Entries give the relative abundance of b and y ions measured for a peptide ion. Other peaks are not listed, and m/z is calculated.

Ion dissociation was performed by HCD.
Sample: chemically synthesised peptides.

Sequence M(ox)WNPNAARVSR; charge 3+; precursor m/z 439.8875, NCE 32
435.749 | 1.00 "y(8)²⁺",
492.770 | 0.71 "y(9)²⁺",
585.810 | 0.24 "y(10)²⁺",
175.119 | 0.09 "y(1)",
334.122 | 0.07 "b(2)",
387.222 | 0.05 "y(7)²⁺",
330.201 | 0.04 "y(6)²⁺",
361.219 | 0.04 "y(3)",
448.165 | 0.02 "b(3)",
262.151 | 0.02 "y(2)",
294.682 | 0.01 "y(5)²⁺",
870.490 | 0.01 "y(8)",
659.395 | 0.01 "y(6)"

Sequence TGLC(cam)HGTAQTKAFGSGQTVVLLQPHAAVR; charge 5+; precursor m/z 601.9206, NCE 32
650.373 | 1.00 "y(6)",
552.338 | 0.33 "y(10)²⁺",
502.804 | 0.27 "y(9)²⁺",
778.432 | 0.20 "y(7)",
325.690 | 0.19 "y(6)²⁺",
446.262 | 0.18 "y(8)²⁺",
891.516 | 0.16 "y(8)",
652.396 | 0.11 "y(12)²⁺",
851.902 | 0.10 "b(17)²⁺",
416.262 | 0.08 "y(4)",
175.119 | 0.07 "y(1)",
926.415 | 0.07 "b(9)",
277.164 | 0.07 "y(5)²⁺",
759.362 | 0.06 "b(15)²⁺",
569.250 | 0.06 "b(5)",
798.356 | 0.05 "b(8)",
902.426 | 0.05 "b(18)²⁺",
787.873 | 0.05 "b(16)²⁺",
687.335 | 0.05 "b(13)²⁺",
159.076 | 0.05 "b(2)",
389.720 | 0.05 "y(7)²⁺",
727.319 | 0.04 "b(7)",
1027.463 | 0.04 "b(10)",
1004.600 | 0.04 "y(9)",
525.584 | 0.04 "b(16)³⁺",
613.801 | 0.04 "b(12)²⁺",
345.224 | 0.04 "y(3)",
578.282 | 0.04 "b(11)²⁺",
715.846 | 0.03 "b(14)²⁺",
272.160 | 0.03 "b(3)",
568.270 | 0.02 "b(17)³⁺",
626.271 | 0.02 "b(6)",
274.187 | 0.02 "y(2)",
463.711 | 0.02 "b(9)²⁺",
1103.668 | 0.02 "y(10)",
1155.557 | 0.01 "b(11)",
432.191 | 0.01 "b(4)",
364.163 | 0.01 "b(7)²⁺",
399.682 | 0.01 "b(8)²⁺",
173.116 | 0.01 "y(3)²⁺",
285.129 | 0.01 "b(5)²⁺"

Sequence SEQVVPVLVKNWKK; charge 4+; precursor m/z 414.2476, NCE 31
345.140 | 1.00 "b(3)",
556.353 | 0.93 "y(9)²⁺",
444.209 | 0.66 "b(4)",
147.113 | 0.50 "y(1)",
458.292 | 0.41 "y(7)²⁺",
915.577 | 0.39 "y(7)",
703.425 | 0.35 "y(5)",
371.238 | 0.34 "y(9)³⁺",
802.493 | 0.28 "y(6)",
217.082 | 0.27 "b(2)",
507.827 | 0.20 "y(8)²⁺",
575.330 | 0.18 "y(4)",
543.277 | 0.09 "b(5)",
461.287 | 0.08 "y(3)",
275.208 | 0.08 "y(2)",
1014.646 | 0.07 "y(8)",
401.750 | 0.06 "y(6)²⁺"